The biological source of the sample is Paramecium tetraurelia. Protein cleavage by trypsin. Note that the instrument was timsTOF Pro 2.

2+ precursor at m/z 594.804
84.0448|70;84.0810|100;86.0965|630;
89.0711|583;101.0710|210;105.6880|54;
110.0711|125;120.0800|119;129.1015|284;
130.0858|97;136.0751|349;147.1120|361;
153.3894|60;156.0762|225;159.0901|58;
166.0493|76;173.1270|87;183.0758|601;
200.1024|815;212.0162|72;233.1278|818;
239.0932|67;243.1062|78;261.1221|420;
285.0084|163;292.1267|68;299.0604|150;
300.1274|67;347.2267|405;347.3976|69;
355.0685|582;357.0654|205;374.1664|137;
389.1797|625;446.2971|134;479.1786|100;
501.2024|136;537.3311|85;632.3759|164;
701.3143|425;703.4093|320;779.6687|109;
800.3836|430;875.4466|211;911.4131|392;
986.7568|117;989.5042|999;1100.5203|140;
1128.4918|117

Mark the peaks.
y1+ +K (147.1120), y3+ +SL (347.2267), y4+ +V (446.2971), y5+ +W (632.3759), y6+ +A (703.4093), y8+ +GD (875.4466), y9+ +N (989.5042), b2+ +AQ (200.1024), y1-H2O+ (129.1015), y1-NH3+ (130.0858), y10-NH3+ (1100.5203), b2-NH3+ (183.0758), int(QN) (243.1062), int(QNG) (300.1274), immonium Q-NH3 (84.0448), immonium K-NH3 (84.0810), immonium L/I (86.0965), immonium Q (101.0710), immonium W (159.0901)

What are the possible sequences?
AQNGDAWVSLK - 0.99

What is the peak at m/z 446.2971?
Ion y4+ is the peak at m/z 446.2971: the last 4 residues (VSLK), charge 1+.